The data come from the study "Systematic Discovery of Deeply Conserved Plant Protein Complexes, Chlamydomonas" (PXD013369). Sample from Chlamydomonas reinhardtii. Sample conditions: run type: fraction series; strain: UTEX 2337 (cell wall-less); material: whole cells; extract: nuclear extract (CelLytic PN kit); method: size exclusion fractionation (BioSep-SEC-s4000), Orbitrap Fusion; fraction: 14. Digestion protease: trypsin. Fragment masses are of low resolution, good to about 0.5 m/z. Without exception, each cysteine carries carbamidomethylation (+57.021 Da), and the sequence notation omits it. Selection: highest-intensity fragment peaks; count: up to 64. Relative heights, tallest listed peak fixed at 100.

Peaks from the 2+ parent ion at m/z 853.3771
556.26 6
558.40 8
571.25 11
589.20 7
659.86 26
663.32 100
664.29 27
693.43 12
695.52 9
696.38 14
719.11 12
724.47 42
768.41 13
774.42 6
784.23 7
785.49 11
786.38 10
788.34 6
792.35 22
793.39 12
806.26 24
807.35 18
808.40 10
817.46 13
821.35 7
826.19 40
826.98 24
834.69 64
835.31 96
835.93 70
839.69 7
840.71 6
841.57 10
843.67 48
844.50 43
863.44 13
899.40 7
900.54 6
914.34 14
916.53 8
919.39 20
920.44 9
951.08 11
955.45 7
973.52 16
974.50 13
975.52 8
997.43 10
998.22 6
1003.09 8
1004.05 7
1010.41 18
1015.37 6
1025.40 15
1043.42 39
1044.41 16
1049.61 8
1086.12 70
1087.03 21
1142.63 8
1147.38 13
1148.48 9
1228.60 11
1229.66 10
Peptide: GFDSAW(diox)FAEPGQYAK (weak)
Measured neutral mass: 1704.740 Da
Ion assignments:
556.26 6 unassigned
558.40 8 unassigned
571.25 11 unassigned
589.20 7 unassigned
659.86 26 unassigned
663.32 100 y6
664.29 27 y6 iso1
693.43 12 unassigned
695.52 9 unassigned
696.38 14 b6
719.11 12 unassigned
724.47 42 unassigned
768.41 13 unassigned
774.42 6 y7-H2O
784.23 7 unassigned
785.49 11 unassigned
786.38 10 unassigned
788.34 6 unassigned
792.35 22 y7
793.39 12 y7 iso1
806.26 24 unassigned
807.35 18 unassigned
808.40 10 unassigned
817.46 13 unassigned
821.35 7 unassigned
826.19 40 unassigned
826.98 24 unassigned
834.69 64 unassigned
835.31 96 unassigned
835.93 70 unassigned
839.69 7 unassigned
840.71 6 unassigned
841.57 10 unassigned
843.67 48 unassigned
844.50 43 unassigned
863.44 13 y8
899.40 7 unassigned
900.54 6 unassigned
914.34 14 b8
916.53 8 unassigned
919.39 20 unassigned
920.44 9 unassigned
951.08 11 unassigned
955.45 7 unassigned
973.52 16 unassigned
974.50 13 unassigned
975.52 8 unassigned
997.43 10 unassigned
998.22 6 unassigned
1003.09 8 unassigned
1004.05 7 unassigned
1010.41 18 y9
1015.37 6 a9
1025.40 15 b9-H2O
1043.42 39 b9
1044.41 16 b9 iso1
1049.61 8 unassigned
1086.12 70 unassigned
1087.03 21 unassigned
1142.63 8 unassigned
1147.38 13 unassigned
1148.48 9 unassigned
1228.60 11 y10
1229.66 10 y10 iso1